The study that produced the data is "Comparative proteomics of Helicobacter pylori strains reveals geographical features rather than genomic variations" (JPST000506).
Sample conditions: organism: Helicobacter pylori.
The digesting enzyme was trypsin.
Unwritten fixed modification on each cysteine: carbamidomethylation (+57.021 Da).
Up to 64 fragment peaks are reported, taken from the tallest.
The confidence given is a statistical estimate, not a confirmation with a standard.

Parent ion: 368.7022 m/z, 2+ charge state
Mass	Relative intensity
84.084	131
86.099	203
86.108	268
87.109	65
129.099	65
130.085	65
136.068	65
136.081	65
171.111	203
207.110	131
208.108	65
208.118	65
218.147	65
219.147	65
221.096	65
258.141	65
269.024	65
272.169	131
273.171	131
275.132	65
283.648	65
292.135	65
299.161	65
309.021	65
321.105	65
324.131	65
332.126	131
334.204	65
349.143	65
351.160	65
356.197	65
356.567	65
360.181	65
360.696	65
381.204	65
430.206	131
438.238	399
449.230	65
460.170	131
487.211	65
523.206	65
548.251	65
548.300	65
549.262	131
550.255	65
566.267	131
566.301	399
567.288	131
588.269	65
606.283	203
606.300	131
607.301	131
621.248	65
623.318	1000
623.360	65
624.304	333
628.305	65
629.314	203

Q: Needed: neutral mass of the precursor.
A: The m/z less the proton mass (1.00728), all multiplied by 2, is 735.390 Da.

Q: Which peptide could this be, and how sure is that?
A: LGQGYAK
Probability: 0.98

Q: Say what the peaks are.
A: 86.099 -> imm L/I, 129.099 -> y1-H2O, 130.085 -> y1-NH3, 171.111 -> b2, 218.147 -> y2, 275.132 -> y5-NH3^2, 283.648 -> y5^2, 299.161 -> b3, 349.143 -> int QGY, 356.197 -> b4, 360.181 -> precursor-NH3^2, 381.204 -> y3, 438.238 -> y4, 549.262 -> y5-NH3, 566.301 -> y5, 606.283 -> y6-NH3, 623.318 -> y6

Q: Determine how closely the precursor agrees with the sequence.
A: Error in ppm: -2.3 (calculated m/z 368.7030).

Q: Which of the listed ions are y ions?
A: y2, y3, y4, y5 and y6.

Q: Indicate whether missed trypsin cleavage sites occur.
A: The peptide contains none.